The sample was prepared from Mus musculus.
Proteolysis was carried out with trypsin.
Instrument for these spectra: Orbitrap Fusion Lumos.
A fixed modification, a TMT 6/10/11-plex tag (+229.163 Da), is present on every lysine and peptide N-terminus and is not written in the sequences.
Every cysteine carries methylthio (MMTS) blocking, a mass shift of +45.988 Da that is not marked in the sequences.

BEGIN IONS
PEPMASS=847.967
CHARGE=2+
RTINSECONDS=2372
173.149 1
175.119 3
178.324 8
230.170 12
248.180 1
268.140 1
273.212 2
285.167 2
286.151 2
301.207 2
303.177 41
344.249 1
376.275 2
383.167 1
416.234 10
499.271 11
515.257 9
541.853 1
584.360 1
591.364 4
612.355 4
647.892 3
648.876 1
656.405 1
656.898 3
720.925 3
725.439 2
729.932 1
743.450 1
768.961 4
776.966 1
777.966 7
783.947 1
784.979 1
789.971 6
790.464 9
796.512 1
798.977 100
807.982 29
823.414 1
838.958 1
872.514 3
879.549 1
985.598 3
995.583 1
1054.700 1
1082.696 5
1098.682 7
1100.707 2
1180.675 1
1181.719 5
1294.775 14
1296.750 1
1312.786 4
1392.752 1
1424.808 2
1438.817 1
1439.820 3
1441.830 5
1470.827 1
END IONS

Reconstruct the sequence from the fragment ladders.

For precursor m/z 847.967 and charge 2+: neutral mass 1693.919 Da.

Stepping through the y ions from the C-terminus, beginning from water plus a proton (19.018):
y1 175.119: +156.101 = R
y2 303.177: +128.058 = Q
y4 515.257: +212.080 = maybe D + P; order not shown
y5 872.514: +357.257 = K(+229.16)
y6 985.598: +113.084 = L/I
y7 1098.682: +113.084 = L/I
Delta (MH+ - last y): 596.24 = a gap, not read here

For the b series, read from the N-terminus and start from a proton (1.007):
b1 301.207: +300.200 = A with the terminal +229.16
b2 416.234: +115.027 = D
b ion 823.414: +407.180 = a gap, not read here
b ion 1180.675: +357.261 = K(+229.16)
b ion 1392.752: +212.077 = maybe D + P; order not shown
From the final b ion to the whole peptide (MH+ minus water): 284.16 = maybe Q + R; order not shown

From b 416.234, y 1098.682 and the neutral mass: 181.02 = T(+79.97)

These singly charged ions give only part of the sequence: ADT[+79.9663]LLK[212.077]QR. L = Leu or Ile.

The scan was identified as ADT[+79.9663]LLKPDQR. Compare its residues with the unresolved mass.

PD accounts for the 212.077 gap (calc. 212.080).
Peptide mass: 1693.917 Da (calculated).

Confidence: firm
Explained peaks: 175.119 = y1, 230.170 = intact tag, 273.212 = a1, 285.167 = y2-H2O, 286.151 = y2-NH3, 301.207 = b1, 303.177 = y2, 416.234 = b2, 499.271 = b3-H3PO4, 515.257 = y4, 541.853 = b6-H3PO4 2+, 591.364 = y8-H3PO4 2+, 612.355 = b4-H3PO4, 647.892 = b8-H3PO4 2+, 648.876 = y9-H3PO4 2+, 725.439 = b5-H3PO4, 798.977 = p-H3PO4 2+, 823.414 = b5, 838.958 = p-H2O 2+, 872.514 = y5, 985.598 = y6, 1082.696 = b6-H3PO4, 1098.682 = y7, 1180.675 = b6, 1181.719 = y8-H3PO4, 1294.775 = b8-H3PO4, 1296.750 = y9-H3PO4, 1392.752 = b8